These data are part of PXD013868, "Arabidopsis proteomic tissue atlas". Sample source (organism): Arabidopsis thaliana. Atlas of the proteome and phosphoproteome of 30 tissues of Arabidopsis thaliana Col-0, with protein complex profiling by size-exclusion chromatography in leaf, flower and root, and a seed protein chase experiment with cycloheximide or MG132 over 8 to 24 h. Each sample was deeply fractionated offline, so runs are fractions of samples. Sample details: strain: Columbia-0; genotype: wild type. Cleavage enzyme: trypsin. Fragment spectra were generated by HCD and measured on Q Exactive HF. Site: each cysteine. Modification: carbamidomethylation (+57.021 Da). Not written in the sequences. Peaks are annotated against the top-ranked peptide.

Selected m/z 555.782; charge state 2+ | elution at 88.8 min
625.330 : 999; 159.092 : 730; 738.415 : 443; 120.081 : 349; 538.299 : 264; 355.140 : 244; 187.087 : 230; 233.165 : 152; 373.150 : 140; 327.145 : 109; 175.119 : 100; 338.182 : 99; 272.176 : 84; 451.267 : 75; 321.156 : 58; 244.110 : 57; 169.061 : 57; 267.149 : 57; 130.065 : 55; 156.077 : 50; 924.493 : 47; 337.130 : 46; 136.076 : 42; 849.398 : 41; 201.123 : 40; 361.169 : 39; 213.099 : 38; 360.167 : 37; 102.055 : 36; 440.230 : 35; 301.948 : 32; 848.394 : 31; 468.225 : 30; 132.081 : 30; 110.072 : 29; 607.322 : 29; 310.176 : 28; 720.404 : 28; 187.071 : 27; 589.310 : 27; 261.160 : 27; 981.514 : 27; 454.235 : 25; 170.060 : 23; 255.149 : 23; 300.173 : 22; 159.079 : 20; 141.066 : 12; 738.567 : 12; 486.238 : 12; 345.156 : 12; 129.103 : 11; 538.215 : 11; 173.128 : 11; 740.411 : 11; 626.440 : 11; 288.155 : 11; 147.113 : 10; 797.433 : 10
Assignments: 175.12 -> y1, 338.18 -> y2, 451.27 -> y3, 538.30 -> y4, 625.33 -> y5, 738.42 -> y6, 924.49 -> y7, 981.51 -> y8, 187.07 -> b2, 373.15 -> b3, 486.24 -> b4, 321.16 -> y2-NH3, 607.32 -> y5-H2O, 720.40 -> y6-H2O, 454.24 -> y7-NH3²⁺, 169.06 -> b2-H2O, 355.14 -> b3-H2O, 468.23 -> b4-H2O, 102.06 -> a1, 159.08 -> a2, 345.16 -> a3, 173.13 -> int(LS-CO), 201.12 -> int(LS), 244.11 -> int(GW), 272.18 -> int(WL-CO), 288.16 -> int(LSS), 300.17 -> int(WL), 136.08 -> imm. Y, 159.09 -> imm. W
Leading candidate: EGWLSSLYR, 0.99
PTMs: none
Monoisotopic mass: 1109.5506 Da
Intensity explained: 71%
Backbone bonds with an ion: 8 of 8
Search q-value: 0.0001
Order taken from the database: none